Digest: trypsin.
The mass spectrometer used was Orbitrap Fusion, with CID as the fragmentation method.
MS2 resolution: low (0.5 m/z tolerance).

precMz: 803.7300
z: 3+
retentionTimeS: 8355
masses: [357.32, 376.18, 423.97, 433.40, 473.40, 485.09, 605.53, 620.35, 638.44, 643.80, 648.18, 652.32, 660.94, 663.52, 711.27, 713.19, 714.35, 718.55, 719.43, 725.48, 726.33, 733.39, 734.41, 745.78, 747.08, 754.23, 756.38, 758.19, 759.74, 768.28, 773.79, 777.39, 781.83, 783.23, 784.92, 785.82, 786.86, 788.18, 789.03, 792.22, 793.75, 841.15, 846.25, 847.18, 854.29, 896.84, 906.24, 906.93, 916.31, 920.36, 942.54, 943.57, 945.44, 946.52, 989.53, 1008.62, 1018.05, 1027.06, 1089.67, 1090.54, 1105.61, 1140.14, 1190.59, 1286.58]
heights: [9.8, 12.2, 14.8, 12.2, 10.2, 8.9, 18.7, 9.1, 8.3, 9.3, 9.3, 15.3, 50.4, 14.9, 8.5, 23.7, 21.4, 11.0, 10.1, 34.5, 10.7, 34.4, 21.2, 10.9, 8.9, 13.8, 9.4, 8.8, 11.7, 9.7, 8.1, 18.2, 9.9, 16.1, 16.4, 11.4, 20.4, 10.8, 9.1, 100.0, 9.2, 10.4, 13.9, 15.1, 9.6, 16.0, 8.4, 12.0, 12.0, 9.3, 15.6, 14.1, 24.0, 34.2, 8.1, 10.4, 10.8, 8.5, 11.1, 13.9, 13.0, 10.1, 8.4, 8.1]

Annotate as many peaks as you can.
{"y6 2+ or y3": 357.32, "b2 or b6 2+": 473.40, "y4": 485.09, "b3": 620.35, "b9 2+": 660.94, "y6": 713.19, "b10-H2O 2+": 725.48, "b4": 733.39, "b11 2+": 784.92, "y7": 841.15, "b5": 846.25, "y8": 942.54, "b6": 945.44, "b15 2+": 1027.06, "b7": 1105.61, "y10": 1190.59}

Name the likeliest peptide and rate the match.
[+229.1629]-DQFILVC[+57.0215]NTFTQDLQSHN
Conf.: 99%